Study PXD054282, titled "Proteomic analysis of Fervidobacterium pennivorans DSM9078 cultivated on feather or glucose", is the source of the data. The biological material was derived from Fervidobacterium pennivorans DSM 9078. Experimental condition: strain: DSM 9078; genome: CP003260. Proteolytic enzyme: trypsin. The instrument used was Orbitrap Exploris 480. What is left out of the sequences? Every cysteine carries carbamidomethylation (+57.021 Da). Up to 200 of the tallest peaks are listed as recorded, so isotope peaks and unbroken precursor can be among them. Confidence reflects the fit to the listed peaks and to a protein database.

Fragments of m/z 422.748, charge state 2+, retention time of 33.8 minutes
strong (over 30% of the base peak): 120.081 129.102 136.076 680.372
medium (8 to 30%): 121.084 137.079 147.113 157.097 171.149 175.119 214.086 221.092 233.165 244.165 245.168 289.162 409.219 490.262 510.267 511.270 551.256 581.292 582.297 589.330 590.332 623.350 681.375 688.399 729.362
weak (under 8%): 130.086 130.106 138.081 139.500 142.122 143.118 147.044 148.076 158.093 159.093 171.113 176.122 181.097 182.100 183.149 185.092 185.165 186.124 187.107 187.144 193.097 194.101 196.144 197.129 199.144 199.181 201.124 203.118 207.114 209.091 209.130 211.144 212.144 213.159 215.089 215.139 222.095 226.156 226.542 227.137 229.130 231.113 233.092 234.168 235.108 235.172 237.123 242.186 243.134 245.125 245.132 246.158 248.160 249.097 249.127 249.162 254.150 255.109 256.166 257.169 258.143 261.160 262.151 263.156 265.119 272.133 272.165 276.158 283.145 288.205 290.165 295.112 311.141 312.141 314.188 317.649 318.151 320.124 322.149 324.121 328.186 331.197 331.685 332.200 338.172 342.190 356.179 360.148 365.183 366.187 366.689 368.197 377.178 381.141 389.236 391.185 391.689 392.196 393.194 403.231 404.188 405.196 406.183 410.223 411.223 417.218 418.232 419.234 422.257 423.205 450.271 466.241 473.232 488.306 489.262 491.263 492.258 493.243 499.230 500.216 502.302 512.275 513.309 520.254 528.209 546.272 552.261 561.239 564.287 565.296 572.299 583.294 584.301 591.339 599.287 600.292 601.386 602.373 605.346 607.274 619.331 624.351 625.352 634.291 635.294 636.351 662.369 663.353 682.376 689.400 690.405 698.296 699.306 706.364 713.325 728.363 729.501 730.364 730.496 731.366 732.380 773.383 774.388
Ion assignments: {"129.10": "a2", "490.26": "y4", "589.33": "y5", "688.40": "y6", "157.10": "b2", "590.33": "y5 13C", "262.15": "y2", "256.17": "b3", "491.26": "y4 13C", "689.40": "y6 13C", "377.18": "y3", "130.11": "a2 13C", "237.12": "y4-NH3^2+", "360.15": "y3-NH3", "257.17": "b3 13C", "473.23": "y4-NH3", "690.41": "y6 13C2", "572.30": "y5-NH3", "245.13": "y2-NH3", "263.16": "y2 13C", "591.34": "y5 13C2"}
Proposed peptides:
1. GVVVLDRS, probability 98%
Mods: none
Formula: C36H65N11O12
Cleavages seen: 5 of 7
Species: Fervidobacterium pennivorans
Neutral mass: 843.481 Da